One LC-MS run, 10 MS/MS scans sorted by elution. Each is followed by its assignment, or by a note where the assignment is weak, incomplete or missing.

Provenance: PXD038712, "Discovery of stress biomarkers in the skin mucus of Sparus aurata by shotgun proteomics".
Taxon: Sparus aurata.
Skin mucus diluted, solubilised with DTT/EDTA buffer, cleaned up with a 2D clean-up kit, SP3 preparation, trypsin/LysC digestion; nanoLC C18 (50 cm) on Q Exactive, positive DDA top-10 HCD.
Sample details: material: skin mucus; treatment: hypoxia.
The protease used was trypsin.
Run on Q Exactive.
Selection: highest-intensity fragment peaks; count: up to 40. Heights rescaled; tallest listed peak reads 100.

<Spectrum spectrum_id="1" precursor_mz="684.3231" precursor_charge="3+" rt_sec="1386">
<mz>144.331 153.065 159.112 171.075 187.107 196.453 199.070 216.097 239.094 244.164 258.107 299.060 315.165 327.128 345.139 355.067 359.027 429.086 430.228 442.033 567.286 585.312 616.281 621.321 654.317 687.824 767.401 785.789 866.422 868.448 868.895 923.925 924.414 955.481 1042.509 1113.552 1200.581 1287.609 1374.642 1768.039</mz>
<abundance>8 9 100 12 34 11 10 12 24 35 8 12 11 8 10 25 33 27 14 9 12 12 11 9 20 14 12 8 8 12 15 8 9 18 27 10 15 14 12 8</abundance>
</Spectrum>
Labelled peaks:
- 244.164: y2+
- 430.228: y4+
- 567.286: y5+
- 654.317: y6+
- 767.401: y7+
- 868.448: y8+
- 955.481: y9+
- 1042.509: y10+
- 1113.552: y11+
- 1200.581: y12+
- 1287.609: y13+
- 1374.642: y14+
- 687.824: y14++
- 868.895: y18++
- 187.107: b2+
- 315.165: b3+
- 923.925: y19-H2O++
- 924.414: y19-NH3++
- 159.112: a2+
- 216.097: QS internal
Interpretation: SVQSSSTSSSASSTLSHGEPK (confidence 99%)
Mods: none | Explained intensity: 61%

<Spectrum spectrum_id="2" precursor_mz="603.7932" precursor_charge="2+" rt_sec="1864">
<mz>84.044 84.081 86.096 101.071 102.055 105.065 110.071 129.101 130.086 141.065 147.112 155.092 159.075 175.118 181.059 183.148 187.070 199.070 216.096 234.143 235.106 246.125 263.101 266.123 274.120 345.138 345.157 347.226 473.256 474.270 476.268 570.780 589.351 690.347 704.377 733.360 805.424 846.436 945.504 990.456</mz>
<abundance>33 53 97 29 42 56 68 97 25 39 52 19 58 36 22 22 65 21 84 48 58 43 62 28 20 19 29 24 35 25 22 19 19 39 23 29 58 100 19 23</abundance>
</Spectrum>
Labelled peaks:
- 147.112: y1+
- 234.143: y2+
- 347.226: y3+
- 476.268: y4+
- 589.351: y5+
- 704.377: y6+
- 805.424: y7+
- 187.070: b2+
- 129.101: y1-H2O+
- 130.086: y1-NH3+
- 159.075: a2+
- 345.138: ESQ internal
- 84.044: immonium E-H2O
- 84.081: immonium K-NH3
- 86.096: immonium L/I
- 101.071: immonium Q
- 102.055: immonium E
Interpretation: GESQTDIEISK (confidence 99%)
Mods: none | Explained intensity: 46%

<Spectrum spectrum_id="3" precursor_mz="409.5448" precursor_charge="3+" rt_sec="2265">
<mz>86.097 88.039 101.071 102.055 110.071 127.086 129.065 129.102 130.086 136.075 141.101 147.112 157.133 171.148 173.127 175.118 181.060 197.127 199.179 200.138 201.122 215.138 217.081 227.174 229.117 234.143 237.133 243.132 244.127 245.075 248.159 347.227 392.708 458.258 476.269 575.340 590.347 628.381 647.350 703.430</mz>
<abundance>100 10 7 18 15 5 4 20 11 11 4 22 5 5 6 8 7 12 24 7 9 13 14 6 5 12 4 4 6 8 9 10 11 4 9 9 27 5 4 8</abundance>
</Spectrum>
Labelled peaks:
- 147.112: y1+
- 647.350: y6+
- 392.708: y7++
- 245.075: b2+
- 129.102: y1-H2O+
- 130.086: y1-NH3+
- 88.039: a1+
- 217.081: a2+
- 129.065: AG internal
- 201.122: EV-CO internal
- 229.117: EV internal
- 237.133: VH internal
- 86.097: immonium L/I
- 101.071: immonium Q
- 102.055: immonium E
- 110.071: immonium H
Interpretation: DEVVHQAGMLK (confidence 90%)
Mods: none | Explained intensity: 55%

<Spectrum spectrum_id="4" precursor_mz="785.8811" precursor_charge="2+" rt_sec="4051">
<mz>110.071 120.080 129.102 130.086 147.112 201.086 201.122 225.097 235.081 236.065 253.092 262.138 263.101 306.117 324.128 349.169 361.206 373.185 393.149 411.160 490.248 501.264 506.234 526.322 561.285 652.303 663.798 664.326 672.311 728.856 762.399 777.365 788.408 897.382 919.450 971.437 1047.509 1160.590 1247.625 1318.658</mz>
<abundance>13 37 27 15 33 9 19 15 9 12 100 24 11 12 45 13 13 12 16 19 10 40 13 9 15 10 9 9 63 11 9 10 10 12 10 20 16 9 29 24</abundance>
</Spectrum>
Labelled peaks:
- 147.112: y1+
- 262.138: y2+
- 361.206: y3+
- 490.248: y4+
- 561.285: y5+
- 788.408: y7+
- 919.450: y8+
- 1047.509: y9+
- 1160.590: y10+
- 1247.625: y11+
- 1318.658: y12+
- 253.092: b2+
- 324.128: b3+
- 411.160: b4+
- 652.303: b6+
- 897.382: b8+
- 129.102: y1-H2O+
- 130.086: y1-NH3+
- 235.081: b2-H2O+
- 306.117: b3-H2O+
- 393.149: b4-H2O+
- 506.234: b5-H2O+
- 225.097: a2+
- 777.365: precursor-NH3++
- 201.086: AE internal
- 201.122: SI internal
- 373.185: IQM internal
- 110.071: immonium H
Interpretation: DHASIQMNIAEVDK (confidence 99%)
Mods: none | Explained intensity: 69%

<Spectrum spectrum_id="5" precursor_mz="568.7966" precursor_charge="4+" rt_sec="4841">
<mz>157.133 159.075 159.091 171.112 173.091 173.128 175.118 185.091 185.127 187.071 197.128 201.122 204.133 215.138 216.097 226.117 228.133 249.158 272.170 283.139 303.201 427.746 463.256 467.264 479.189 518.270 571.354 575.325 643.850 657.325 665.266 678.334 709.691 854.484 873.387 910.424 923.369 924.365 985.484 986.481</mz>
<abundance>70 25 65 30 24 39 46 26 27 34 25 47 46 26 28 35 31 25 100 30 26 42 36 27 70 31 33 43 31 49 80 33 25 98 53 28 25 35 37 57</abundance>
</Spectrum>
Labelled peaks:
- 204.133: y2+
- 303.201: y3+
- 575.325: y10++
- 643.850: y11++
- 467.264: y12+++
- 873.387: b7+
- 986.481: b8+
- 985.484: b16++
- 657.325: b16+++
- 201.122: a2+
Interpretation: LDRETEELHHDRVPLEVGK (confidence 90%)
Mods: none | Explained intensity: 25%

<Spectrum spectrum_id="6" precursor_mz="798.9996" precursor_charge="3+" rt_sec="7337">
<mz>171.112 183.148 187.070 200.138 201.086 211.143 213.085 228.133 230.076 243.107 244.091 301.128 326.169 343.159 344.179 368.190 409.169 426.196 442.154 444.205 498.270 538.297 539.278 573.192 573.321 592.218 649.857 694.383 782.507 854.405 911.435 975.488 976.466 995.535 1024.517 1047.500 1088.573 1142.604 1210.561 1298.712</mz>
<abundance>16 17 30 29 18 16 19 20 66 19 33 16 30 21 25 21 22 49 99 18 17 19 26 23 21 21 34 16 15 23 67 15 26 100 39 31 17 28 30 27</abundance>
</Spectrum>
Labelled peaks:
- 592.218: y6+
- 230.076: b2+
- 343.159: b3+
- 444.205: b4+
- 244.091: y2-H2O+
- 426.196: b4-H2O+
- 539.278: b5-H2O+
Interpretation: DNLTLWTSENQADEGETGDGEN (confidence 60%); or none of these (confidence 40%)

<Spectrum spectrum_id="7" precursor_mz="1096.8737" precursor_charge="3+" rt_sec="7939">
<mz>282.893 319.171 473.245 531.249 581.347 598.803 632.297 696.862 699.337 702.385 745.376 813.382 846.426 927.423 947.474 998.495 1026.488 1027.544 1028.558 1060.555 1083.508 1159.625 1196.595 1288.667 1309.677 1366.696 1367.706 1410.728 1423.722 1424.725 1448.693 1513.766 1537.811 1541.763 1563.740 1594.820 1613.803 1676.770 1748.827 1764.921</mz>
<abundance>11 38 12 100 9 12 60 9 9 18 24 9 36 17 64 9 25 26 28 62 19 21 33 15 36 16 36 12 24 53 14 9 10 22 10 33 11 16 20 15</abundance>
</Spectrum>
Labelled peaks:
- 319.171: y3+
- 531.249: y5+
- 632.297: y6+
- 745.376: y7+
- 846.426: y8+
- 947.474: y9+
- 1060.555: y10+
- 1159.625: y11+
- 1288.667: y12+
- 1448.693: y13+
- 1676.770: y15+
- 473.245: b4+
- 699.337: b6+
- 813.382: b7+
- 927.423: b8+
- 1026.488: b9+
- 1083.508: b10+
- 1196.595: b11+
- 598.803: b11++
- 1309.677: b12+
- 1410.728: b13+
- 1541.763: b14+
- 696.862: b13-H2O++
- 998.495: a9+
- 1513.766: a14+
Interpretation: TRTNPENNVGLITMANNC[+57.0215]EVLTTLTPDSGR (confidence 99%)
Mods: carbamidomethylation on C18 | Explained intensity: 68%
Probably co-isolated: GLSGIGLGLGPGGQPIDATQLNR [z=2] - y6+ 702.385, y9+ 1027.544, y13+ 1366.696, y14+ 1423.722

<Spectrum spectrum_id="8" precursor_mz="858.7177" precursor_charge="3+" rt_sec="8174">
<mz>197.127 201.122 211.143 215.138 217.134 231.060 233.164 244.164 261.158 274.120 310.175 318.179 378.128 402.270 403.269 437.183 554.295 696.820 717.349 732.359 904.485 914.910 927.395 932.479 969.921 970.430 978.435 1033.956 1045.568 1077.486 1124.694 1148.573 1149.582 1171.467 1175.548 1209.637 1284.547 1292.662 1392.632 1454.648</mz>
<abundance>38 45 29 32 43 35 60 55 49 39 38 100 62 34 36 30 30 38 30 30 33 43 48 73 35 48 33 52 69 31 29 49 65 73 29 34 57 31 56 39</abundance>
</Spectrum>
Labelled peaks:
- 310.175: y2+
- 554.295: y4+
- 1392.632: y10+
- 696.820: y10++
- 978.435: y15++
- 231.060: b2+
- 378.128: b3+
- 969.921: y15-NH3++
- 1033.956: y16-NH3++
- 970.430: y15-NH3++ iso1
Interpretation: DDFLQQNGYTPYDRFC[+57.0215]PFYK (confidence 90%)
Mods: carbamidomethylation on C16 | Explained intensity: 24%

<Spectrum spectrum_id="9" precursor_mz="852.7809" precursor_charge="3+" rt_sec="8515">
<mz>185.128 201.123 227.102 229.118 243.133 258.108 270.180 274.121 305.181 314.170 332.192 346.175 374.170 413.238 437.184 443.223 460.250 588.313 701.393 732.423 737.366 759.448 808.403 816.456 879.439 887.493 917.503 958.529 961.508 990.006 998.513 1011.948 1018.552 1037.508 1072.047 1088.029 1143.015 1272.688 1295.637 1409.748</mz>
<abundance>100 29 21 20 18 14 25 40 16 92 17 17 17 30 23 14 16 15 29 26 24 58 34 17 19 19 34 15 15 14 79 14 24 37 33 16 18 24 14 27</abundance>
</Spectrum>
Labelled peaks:
- 332.192: y3+
- 460.250: y4+
- 588.313: y5+
- 701.393: y6+
- 887.493: y8+
- 958.529: y9+
- 1272.688: y12+
- 1409.748: y13+
- 998.513: y19++
- 1072.047: y20++
- 185.128: b2+
- 314.170: b3+
- 413.238: b4+
- 443.223: y4-NH3+
- 990.006: y19-NH3++
- 201.123: EV-CO internal
- 227.102: PE internal
- 229.118: EV internal
- 243.133: LE internal
- 374.170: FPE internal
Interpretation: ALEVFPEFAAAHSNLASVLQQQGK selected as M+1 (confidence 90%)
Mods: none | Explained intensity: 56%

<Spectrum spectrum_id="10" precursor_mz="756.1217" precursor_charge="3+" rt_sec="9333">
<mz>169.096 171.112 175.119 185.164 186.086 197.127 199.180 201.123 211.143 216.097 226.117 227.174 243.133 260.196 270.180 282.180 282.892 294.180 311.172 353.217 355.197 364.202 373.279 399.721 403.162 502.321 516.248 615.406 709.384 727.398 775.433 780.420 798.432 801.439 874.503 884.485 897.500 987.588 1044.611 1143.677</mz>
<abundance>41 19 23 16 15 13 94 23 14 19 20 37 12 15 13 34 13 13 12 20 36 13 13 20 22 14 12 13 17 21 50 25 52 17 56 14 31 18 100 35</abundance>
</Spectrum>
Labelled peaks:
- 260.196: y2+
- 373.279: y3+
- 502.321: y4+
- 615.406: y5+
- 775.433: y6+
- 874.503: y7+
- 987.588: y8+
- 1044.611: y9+
- 1143.677: y10+
- 227.174: b2+
- 199.180: a2+
- 169.096: PA internal
- 171.112: AV internal
- 211.143: IP internal
- 243.133: LE internal
- 270.180: AVV internal
- 282.180: IPA internal
- 353.217: PAIA internal
- 403.162: C[+57.0215]LE internal
- 516.248: C[+57.0215]LEL internal
Interpretation: IIPAIATTTAAVVGLVC[+57.0215]LELIK (confidence 90%)
Mods: carbamidomethylation on C17 | Explained intensity: 61%